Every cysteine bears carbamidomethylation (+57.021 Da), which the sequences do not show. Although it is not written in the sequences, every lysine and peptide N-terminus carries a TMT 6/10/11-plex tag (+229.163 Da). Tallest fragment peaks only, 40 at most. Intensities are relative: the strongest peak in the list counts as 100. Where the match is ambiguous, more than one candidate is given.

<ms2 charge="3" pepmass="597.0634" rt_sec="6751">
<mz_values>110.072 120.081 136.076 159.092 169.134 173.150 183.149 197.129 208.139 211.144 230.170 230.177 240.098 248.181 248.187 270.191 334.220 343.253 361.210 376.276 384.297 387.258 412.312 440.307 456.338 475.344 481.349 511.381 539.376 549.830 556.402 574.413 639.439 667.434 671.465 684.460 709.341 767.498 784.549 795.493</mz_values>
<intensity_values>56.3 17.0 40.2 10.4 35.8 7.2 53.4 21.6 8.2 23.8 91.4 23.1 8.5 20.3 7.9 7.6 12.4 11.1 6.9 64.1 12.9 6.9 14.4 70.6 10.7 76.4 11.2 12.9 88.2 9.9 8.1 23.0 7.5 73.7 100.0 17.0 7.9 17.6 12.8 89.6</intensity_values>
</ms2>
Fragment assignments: 169.134 = int. PV-CO, 183.149 = int. PI-CO, 197.129 = int. PV, 211.144 = int. PI, 230.170 = cleaved tag, 376.276 = y(1), 412.312 = a(2), 440.307 = b(2), 475.344 = y(2), 511.381 = a(3), 539.376 = b(3), 556.402 = y(3)-H2O, 574.413 = y(3), 639.439 = a(4), 667.434 = b(4), 671.465 = y(4), 767.498 = a(5), 784.549 = y(5), 795.493 = b(5)
Putative peptide: PLVQQPILPVVK [0.99]
Mods: only the fixed ones; Formula: C80[13C]8H151N17[15N]2O19; Precursor mass error: +2.3 ppm; Intensity explained: 74%; Source protein: RNA-binding protein 26 (RBM26, Q5T8P6); Precursor neutral mass: 1788.168 Da

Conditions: The biological source of the sample is Homo sapiens. Sample details: run type: fraction series; material: cells; fraction: 8. The protease here was trypsin. Recorded with HCD fragmentation (instrument: Q Exactive HF).